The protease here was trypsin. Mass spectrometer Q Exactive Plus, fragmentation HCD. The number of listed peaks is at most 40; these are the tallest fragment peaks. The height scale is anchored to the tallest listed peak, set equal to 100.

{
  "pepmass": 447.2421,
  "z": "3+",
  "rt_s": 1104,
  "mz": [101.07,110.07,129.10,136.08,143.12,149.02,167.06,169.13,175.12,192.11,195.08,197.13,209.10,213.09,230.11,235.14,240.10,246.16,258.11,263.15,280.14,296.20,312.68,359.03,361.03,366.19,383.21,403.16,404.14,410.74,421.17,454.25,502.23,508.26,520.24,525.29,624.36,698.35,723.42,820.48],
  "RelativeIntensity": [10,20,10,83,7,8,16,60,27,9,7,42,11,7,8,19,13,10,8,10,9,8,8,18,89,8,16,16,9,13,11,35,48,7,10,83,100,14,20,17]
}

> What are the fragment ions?
175.12 = y1, 246.16 = y2, 383.21 = y3, 192.11 = y3^2, 454.25 = y4, 525.29 = y5, 263.15 = y5^2, 624.36 = y6, 312.68 = y6^2, 723.42 = y7, 820.48 = y8, 410.74 = y8^2, 258.11 = b2, 421.17 = b3, 520.24 = b4, 366.19 = y3-NH3, 508.26 = y5-NH3, 240.10 = b2-H2O, 403.16 = b3-H2O, 404.14 = b3-NH3, 502.23 = b4-H2O, 698.35 = b6-H2O, 101.07 = a1, 230.11 = a2, 169.13 = int VP-CO, 197.13 = int VP, 209.10 = int AH, 280.14 = int AAH, 296.20 = int VPV, 110.07 = immonium H, 136.08 = immonium Y

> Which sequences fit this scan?
1. QEYVPVVAAHAR 0.99

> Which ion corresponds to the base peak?
m/z 624.36 is due to y6, that is, the last 6 residues (VAAHAR), charge 1+.

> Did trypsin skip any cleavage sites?
Missed cleavages: none.